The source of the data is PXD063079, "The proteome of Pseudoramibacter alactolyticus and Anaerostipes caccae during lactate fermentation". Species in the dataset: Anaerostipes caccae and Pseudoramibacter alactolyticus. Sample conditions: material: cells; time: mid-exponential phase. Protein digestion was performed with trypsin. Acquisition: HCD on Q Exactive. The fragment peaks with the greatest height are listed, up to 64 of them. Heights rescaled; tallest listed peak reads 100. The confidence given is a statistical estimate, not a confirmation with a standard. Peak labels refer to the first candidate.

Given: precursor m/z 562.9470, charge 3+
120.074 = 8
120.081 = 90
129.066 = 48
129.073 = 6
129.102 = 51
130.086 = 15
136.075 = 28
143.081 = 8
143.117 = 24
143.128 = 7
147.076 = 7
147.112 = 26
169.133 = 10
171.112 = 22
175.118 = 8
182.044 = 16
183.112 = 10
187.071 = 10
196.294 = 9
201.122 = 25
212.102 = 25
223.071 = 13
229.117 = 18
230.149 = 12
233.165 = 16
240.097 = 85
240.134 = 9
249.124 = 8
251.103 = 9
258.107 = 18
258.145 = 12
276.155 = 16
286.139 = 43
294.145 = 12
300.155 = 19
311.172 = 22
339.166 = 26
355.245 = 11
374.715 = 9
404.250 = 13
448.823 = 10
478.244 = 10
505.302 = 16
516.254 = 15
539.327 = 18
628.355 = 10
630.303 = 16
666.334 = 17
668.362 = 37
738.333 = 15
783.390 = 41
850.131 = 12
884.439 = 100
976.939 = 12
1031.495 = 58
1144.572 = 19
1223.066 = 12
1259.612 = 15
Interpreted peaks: 147.112 y1, 276.155 y2, 404.250 y3, 505.302 y4, 668.362 y5, 783.390 y6, 884.439 y7, 1031.495 y8, 516.254 y8²⁺, 1144.572 y9, 1259.612 y10, 630.303 y10²⁺, 258.107 b2, 129.102 y1-H2O, 130.086 y1-NH3, 258.145 y2-H2O, 240.097 b2-H2O, 339.166 b3-H2O, 143.117 internal-VA-CO, 171.112 internal-VA, 187.071 internal-AD, 201.122 internal-DL-CO, 229.117 internal-DL, 230.149 internal-TK, 249.124 internal-FT, 286.139 internal-VAD, 300.155 internal-ADL, 120.081 imm F, 136.075 imm Y
First choice: EQVADLFTDYTKEK (0.99)
PTMs: none
Molecular formula: C75H115N17O27
Share of listed intensity explained: 70%
Source protein: Putative iron-sulfur cluster-binding protein (HMP0721_2473, E6MKD7)
Residues: 164-177
Protein's organism: Pseudoramibacter alactolyticus
Observed mass: 1685.819 Da